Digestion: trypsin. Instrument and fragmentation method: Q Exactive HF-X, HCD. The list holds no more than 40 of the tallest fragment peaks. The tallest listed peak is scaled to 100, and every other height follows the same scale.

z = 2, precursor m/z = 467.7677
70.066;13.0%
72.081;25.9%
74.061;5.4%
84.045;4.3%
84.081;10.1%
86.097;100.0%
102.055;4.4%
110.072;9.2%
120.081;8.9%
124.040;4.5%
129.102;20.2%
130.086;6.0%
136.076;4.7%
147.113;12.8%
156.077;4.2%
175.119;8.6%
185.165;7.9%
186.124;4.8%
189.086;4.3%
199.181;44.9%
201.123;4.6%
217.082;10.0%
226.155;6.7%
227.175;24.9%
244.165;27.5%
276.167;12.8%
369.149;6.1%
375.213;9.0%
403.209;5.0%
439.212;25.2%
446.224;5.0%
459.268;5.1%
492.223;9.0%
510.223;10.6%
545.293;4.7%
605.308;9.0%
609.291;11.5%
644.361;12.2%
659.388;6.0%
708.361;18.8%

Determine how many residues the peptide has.
8 residues.

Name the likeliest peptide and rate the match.
ILVVSM[Oxidation]EK (prob. 99%)

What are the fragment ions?
86.097 = L/I immonium; 199.181 = a2; 72.081 = V immonium; 227.175 = b2; 129.102 = y1-H2O; 708.361 = y6; 147.113 = y1; 644.361 = y6-CH4SO; 609.291 = y5; 510.223 = y4; 84.081 = K-NH3 immonium; 130.086 = y1-NH3; 446.224 = y4-CH4SO; 545.293 = y5-CH4SO; 102.055 = E immonium; 84.045 = E-H2O immonium

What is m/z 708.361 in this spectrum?
The peak at m/z 708.361 belongs to y6, i.e. the last 6 residues (VVSMEK), charge 1+.

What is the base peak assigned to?
Ion: L/I immonium. m/z: 86.097. Corresponds to the immonium ion of leucine or isoleucine.

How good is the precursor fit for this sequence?
Theoretical m/z = 467.7675, thus error = +0.4 ppm.

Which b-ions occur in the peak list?
b2.